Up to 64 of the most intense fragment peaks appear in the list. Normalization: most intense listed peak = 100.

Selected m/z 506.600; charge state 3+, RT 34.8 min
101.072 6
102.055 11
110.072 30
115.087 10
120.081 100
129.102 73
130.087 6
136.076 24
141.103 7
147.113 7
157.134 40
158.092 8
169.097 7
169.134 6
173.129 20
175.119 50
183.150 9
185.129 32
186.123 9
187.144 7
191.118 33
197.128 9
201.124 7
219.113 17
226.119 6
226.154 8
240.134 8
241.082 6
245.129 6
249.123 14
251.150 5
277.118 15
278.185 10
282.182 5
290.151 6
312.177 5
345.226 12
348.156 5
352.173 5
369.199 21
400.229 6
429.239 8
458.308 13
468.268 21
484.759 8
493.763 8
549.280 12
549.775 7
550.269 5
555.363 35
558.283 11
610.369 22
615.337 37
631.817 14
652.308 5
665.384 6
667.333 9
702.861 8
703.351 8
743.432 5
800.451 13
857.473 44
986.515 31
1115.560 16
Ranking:
* IAAFEEGGKFVGHR, probability 99%
Calculated monoisotopic mass: 1516.7787 Da
From protein: 1-phosphatidylinositol 4,5-bisphosphate phosphodiesterase beta-3 (PLCB3, Q01970)
Position in protein: 796-809
Organism: Homo sapiens
Measured neutral mass: 1516.778 Da
Order not fixed by the main ion series: none
Assigned peaks: 102.055 -> imm. E | 110.072 -> imm. H | 120.081 -> imm. F | 157.134 -> a2 | 158.092 -> y1-NH3 | 175.119 -> y1 | 185.129 -> b2 | 186.123 -> internal GK | 191.118 -> internal AF-CO | 219.113 -> internal AF | 249.123 -> internal FE-CO | 277.118 -> internal FE | 290.151 -> internal AAF | 312.177 -> y2 | 348.156 -> internal AFE | 352.173 -> y3-NH3 | 369.199 -> y3 | 429.239 -> y8 2+ | 468.268 -> y4 | 484.759 -> y9-H2O 2+ | 493.763 -> y9 2+ | 549.280 -> y10-H2O 2+ | 549.775 -> y10-NH3 2+ | 558.283 -> y10 2+ | 615.337 -> y5 | 631.817 -> y11 2+ | 667.333 -> y12 2+ | 702.861 -> y13 2+ | 743.432 -> y6 | 800.451 -> y7 | 857.473 -> y8 | 986.515 -> y9 | 1115.560 -> y10

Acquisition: organism=Homo sapiens. Conditions of this sample: material: primary fibroblasts; treatment: interleukin 1-beta; extract: cytoplasmic fraction; method: Q Exactive, data-dependent, label-free. For digestion, trypsin was used. The experiment used HCD for fragmentation.